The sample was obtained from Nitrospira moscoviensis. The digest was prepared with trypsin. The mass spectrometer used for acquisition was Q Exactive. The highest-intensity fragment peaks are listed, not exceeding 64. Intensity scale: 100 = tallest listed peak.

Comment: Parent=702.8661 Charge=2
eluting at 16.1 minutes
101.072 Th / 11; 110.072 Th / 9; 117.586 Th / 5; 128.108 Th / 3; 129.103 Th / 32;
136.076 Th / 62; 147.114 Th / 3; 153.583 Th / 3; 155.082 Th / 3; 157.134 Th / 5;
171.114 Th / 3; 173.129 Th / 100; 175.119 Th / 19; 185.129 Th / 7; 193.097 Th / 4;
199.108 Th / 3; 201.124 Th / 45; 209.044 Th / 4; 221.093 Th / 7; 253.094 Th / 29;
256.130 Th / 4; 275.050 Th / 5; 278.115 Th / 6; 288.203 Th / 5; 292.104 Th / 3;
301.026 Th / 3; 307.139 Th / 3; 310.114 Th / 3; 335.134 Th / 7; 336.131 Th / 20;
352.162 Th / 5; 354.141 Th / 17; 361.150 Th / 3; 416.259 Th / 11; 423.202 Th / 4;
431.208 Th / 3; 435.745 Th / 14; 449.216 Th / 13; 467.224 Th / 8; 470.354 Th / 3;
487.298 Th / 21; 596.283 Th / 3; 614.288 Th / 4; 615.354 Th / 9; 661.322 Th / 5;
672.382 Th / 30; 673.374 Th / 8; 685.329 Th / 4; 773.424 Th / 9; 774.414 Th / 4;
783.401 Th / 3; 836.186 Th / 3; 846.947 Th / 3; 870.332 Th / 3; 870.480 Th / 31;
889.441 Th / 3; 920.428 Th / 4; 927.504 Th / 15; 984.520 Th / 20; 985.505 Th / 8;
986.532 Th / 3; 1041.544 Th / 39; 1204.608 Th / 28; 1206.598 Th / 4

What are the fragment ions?
Imm-Q (101.072), Imm-Y (136.076), internal GP (155.082), internal AL-CO (157.134), internal PT-CO (171.114), a2 (173.129), y1 (175.119), internal AL (185.129), internal YG-CO (193.097), internal PT (199.108), b2 (201.124), internal YG (221.093), internal GPT (256.130), internal YGG (278.115), y2 (288.203), internal YGGG (335.134), y4 (416.259), y9++ (435.745), y5 (487.298), b7-H2O (614.288), y6 (615.354), y7 (672.382), y8 (773.424), y9 (870.480), y10 (927.504), y11 (984.520), y12 (1041.544), y13 (1204.608)

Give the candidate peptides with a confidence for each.
TVYGGGPTGQAGALR (0.99)

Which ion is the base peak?
The ion a2 gives the peak at m/z 173.129; it corresponds to the first 2 residues (TV), charge 1+, minus CO.